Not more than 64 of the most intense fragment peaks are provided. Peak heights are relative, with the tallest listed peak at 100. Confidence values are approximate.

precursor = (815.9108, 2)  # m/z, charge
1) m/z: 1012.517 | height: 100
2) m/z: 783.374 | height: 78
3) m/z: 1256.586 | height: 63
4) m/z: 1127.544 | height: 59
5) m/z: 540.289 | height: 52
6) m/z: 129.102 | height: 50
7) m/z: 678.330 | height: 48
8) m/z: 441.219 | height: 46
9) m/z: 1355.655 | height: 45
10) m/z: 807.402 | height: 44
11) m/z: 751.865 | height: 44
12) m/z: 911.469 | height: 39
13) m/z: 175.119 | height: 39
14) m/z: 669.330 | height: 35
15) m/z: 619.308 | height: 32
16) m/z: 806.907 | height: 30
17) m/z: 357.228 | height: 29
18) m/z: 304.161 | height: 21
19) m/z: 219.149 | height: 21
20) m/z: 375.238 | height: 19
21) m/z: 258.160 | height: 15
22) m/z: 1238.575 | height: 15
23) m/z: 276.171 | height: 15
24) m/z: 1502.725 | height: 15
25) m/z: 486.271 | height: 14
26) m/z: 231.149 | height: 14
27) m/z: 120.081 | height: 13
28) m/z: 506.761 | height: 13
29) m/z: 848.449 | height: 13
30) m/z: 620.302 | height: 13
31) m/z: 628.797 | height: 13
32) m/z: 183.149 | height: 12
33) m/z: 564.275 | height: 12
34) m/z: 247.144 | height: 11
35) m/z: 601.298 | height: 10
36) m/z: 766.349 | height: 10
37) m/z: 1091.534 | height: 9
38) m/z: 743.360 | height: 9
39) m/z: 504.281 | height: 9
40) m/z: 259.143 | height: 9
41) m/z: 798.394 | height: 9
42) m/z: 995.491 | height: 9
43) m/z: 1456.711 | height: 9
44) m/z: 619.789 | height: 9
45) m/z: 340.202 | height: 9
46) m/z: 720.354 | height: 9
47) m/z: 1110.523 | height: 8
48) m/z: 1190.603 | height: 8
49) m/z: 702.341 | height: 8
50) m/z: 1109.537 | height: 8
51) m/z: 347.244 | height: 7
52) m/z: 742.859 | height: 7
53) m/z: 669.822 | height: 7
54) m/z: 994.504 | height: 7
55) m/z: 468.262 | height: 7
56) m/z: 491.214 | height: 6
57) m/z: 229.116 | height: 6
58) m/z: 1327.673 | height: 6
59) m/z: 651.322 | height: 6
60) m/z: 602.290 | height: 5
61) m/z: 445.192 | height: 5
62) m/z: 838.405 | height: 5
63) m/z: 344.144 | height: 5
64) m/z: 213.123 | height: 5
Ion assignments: [(175.119, "y1"), (304.161, "y2"), (441.219, "y3"), (540.289, "y4"), (669.330, "y5"), (783.374, "y6"), (911.469, "y7"), (1012.517, "y8"), (506.761, "y8++"), (1127.544, "y9"), (564.275, "y9++"), (1256.586, "y10"), (628.797, "y10++"), (1355.655, "y11"), (678.330, "y11++"), (1502.725, "y12"), (751.865, "y12++"), (276.171, "b2"), (375.238, "b3"), (504.281, "b4"), (619.308, "b5"), (720.354, "b6"), (848.449, "b7"), (1091.534, "b9"), (1190.603, "b10"), (1327.673, "b11"), (1456.711, "b12"), (651.322, "y5-H2O"), (766.349, "y6-NH3"), (994.504, "y8-H2O"), (995.491, "y8-NH3"), (1109.537, "y9-H2O"), (1110.523, "y9-NH3"), (1238.575, "y10-H2O"), (619.789, "y10-H2O++"), (669.822, "y11-NH3++"), (742.859, "y12-H2O++"), (258.160, "b2-H2O"), (259.143, "b2-NH3"), (357.228, "b3-H2O"), (486.271, "b4-H2O"), (601.298, "b5-H2O"), (702.341, "b6-H2O"), (347.244, "a3"), (806.907, "prec-H2O++"), (807.402, "prec-NH3++"), (219.149, "internal FV-CO"), (229.116, "internal VE"), (247.144, "internal FV"), (344.144, "internal VED"), (445.192, "internal VEDT"), (491.214, "internal FVED"), (120.081, "imm. F"), (743.360, "y12-H2O++ M+1")]
Interpretation: KFVEDTKNEVHER
Certainty: confident
Other possibilities: none in contention
Modified residues: none; Elemental formula: C70H111N21O24; Monoisotopic mass: 1629.8111 Da; Error: -2.5 ppm; Explained intensity: 90%; Protein match: Carbonyl reductase [NADPH] 3 (CBR3, O75828); Protein positions: 174-186; Residues whose order the peaks leave open: none

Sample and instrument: The sample originates from Homo sapiens. Digestion of the proteins employed trypsin. The method of fragmentation was HCD.